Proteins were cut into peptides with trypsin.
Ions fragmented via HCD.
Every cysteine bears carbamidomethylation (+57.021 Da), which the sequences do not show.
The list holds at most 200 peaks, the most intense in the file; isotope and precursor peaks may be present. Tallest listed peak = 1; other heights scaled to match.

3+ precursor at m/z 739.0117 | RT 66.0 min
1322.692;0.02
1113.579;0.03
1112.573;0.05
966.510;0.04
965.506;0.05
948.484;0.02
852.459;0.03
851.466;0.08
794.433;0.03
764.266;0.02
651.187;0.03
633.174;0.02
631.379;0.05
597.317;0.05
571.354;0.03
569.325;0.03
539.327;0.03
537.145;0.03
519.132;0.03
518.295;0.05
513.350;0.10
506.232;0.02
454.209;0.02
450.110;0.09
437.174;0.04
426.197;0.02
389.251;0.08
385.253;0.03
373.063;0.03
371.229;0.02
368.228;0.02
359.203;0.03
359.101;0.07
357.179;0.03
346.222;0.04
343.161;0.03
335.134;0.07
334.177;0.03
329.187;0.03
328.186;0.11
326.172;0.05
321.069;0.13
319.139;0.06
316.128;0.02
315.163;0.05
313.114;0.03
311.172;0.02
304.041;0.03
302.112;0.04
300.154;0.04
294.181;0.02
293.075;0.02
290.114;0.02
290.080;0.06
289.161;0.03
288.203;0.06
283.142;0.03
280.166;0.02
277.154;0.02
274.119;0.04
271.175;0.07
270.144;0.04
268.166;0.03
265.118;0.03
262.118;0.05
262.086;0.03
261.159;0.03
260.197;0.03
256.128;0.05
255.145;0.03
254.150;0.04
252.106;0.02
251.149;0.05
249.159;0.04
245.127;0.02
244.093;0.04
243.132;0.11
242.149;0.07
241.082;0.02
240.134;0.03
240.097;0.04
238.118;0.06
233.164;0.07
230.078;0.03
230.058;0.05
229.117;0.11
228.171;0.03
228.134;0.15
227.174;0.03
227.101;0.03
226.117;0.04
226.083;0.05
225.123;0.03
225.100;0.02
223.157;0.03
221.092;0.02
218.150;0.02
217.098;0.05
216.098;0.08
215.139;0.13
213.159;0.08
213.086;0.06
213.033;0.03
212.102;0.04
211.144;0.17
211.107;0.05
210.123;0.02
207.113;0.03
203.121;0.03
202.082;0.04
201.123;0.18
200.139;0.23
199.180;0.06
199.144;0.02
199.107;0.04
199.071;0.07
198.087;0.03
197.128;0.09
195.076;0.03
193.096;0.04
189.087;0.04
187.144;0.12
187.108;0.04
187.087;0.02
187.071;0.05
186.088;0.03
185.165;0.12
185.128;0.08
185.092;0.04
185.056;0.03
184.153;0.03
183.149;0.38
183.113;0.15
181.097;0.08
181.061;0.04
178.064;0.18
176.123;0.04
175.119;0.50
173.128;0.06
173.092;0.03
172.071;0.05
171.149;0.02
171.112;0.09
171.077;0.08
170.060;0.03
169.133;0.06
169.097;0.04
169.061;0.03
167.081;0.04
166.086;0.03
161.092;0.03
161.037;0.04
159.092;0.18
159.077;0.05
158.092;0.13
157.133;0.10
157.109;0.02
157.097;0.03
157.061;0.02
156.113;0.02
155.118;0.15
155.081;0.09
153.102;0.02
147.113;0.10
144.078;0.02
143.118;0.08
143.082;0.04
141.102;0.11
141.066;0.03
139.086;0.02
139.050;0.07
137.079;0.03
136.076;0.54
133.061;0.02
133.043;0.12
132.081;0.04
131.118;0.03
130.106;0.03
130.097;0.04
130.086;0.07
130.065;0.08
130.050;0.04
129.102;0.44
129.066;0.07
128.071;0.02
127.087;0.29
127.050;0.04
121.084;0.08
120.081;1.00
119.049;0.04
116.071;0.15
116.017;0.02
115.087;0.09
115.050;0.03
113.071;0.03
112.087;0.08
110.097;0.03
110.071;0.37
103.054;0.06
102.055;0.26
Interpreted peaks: 175.119 [y1]; 288.203 [y2]; 389.251 [y3]; 518.295 [y4]; 631.379 [y5]; 794.433 [y6]; 851.466 [y7]; 965.506 [y8]; 1112.573 [y9]; 321.069 [b2]; 450.110 [b3]; 537.145 [b4]; 651.187 [b5]; 764.266 [b6]; 157.109 [y1-H2O]; 158.092 [y1-NH3]; 271.175 [y2-NH3]; 948.484 [y8-NH3]; 519.132 [b4-H2O]; 633.174 [b5-H2O]; 133.043 [a1]; 293.075 [a2]; 319.139 [FNG internal]; 334.177 [GYI internal]; 335.134 [NGY internal]; 357.179 [NLE internal]; 102.055 [imm E]; 112.087 [imm R-NH3]; 120.081 [imm F]; 136.076 [imm Y]; 121.084 [imm F isotope]; 137.079 [imm Y isotope]; 176.123 [y1 isotope]; 966.510 [y8 isotope]; 1113.579 [y9 isotope]
Hits:
  CCESNLEPLFNGYIETLR (confidence 0.99)
Elemental formula: C95H147N25O32S2; Error: +2.1 ppm; Cleavages seen: 14 of 17